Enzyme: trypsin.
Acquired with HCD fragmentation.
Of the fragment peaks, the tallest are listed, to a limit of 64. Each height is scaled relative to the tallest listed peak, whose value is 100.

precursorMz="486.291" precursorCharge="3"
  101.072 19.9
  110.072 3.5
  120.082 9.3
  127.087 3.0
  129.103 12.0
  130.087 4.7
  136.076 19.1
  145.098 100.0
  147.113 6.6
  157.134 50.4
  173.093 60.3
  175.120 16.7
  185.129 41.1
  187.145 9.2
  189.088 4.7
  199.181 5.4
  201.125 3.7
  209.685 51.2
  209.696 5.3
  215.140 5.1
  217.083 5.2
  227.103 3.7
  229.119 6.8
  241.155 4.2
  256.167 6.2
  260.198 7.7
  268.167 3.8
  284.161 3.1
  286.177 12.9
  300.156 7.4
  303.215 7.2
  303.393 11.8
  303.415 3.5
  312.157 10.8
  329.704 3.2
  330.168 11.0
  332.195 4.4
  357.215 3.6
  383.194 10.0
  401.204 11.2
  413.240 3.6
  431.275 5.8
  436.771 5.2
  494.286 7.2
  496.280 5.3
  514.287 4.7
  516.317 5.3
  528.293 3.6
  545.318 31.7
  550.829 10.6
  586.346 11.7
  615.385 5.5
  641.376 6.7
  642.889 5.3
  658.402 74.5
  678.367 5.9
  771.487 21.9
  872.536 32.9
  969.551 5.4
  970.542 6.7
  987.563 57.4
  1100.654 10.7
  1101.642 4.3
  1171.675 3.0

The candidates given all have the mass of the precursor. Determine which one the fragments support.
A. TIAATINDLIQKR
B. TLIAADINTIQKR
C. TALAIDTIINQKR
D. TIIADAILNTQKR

Answer: C, TALAIDTIINQKR. Compare the matched b and y ions: 10 for A, 8 for B, 19 for C and 7 for D.

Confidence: very strong
Fragment assignments:
  145.098 a2
  658.402 y5
  173.093 b2
  987.563 y8
  157.134 internal AL-CO
  185.129 internal AL
  872.536 y7
  545.318 y4
  771.487 y6
  101.072 Q immonium
  175.120 y1
  286.177 b3
  586.346 y10 2+
  401.204 internal AIDT
  330.168 internal IDT
  312.157 internal IDT-H2O
  1100.654 y9
  550.829 y9 2+
  187.145 internal TI-CO
  300.156 internal AID
  494.286 y8 2+
  303.215 y2
  229.119 internal ID
  641.376 y5-NH3
  970.542 y8-NH3
  256.167 internal ALA
  431.275 y3
  969.551 y8-H2O
  642.889 y11 2+
  436.771 y7 2+
  217.083 internal DT
  215.140 internal TI
  189.088 internal DT-CO
  268.167 b3-H2O
  201.125 internal ID-CO
  357.215 b4
  528.293 y4-NH3
  413.240 internal LAID
  329.704 y5 2+
  1171.675 y10